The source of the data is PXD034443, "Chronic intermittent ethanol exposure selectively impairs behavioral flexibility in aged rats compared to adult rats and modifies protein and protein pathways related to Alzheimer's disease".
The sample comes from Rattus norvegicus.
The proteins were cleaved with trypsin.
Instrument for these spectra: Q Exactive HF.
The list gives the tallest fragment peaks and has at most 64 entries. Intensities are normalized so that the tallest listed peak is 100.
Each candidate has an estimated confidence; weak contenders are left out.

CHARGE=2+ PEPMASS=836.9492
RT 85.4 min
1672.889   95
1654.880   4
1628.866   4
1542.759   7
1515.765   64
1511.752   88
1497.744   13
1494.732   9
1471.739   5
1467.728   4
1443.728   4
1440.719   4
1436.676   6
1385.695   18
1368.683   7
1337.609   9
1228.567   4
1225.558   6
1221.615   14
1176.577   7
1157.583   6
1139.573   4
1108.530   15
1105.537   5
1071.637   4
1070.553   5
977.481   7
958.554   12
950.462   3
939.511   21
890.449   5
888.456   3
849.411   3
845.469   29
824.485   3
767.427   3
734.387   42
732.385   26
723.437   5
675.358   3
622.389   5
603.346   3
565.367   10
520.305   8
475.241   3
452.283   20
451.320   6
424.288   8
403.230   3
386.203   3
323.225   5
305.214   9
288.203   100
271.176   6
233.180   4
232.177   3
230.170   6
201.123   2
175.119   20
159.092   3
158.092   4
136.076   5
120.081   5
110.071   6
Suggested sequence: [TMTpro]-FLGTTDMSIDLR (confidence 0.99)
Explained intensity: 52%
Backbone bonds with an ion: 11 of 11
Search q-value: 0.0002
Source protein: NACHT and WD repeat domain containing 2 (Nwd2, A0A0G2JZT1)
Position in protein: 465-476
Species: Rattus norvegicus
Precursor neutral mass: 1671.884 Da
Marked peaks:
y2 288.203
p 1672.889
y6 734.387
b6 939.511
b1 452.283
y1 175.119
b10 1385.695
y10 1108.530
y11 1221.615
b2 565.367
intact tag 305.214
a1 424.288
b8 1157.583
y2-17 271.176
b4 723.437
Imm-F 120.081
b3 622.389
b7 1070.553
y1-17 158.092
b8-18 1139.573
y8 950.462
y3 403.230
b5 824.485
y7 849.411
y5 603.346
y3-17 386.203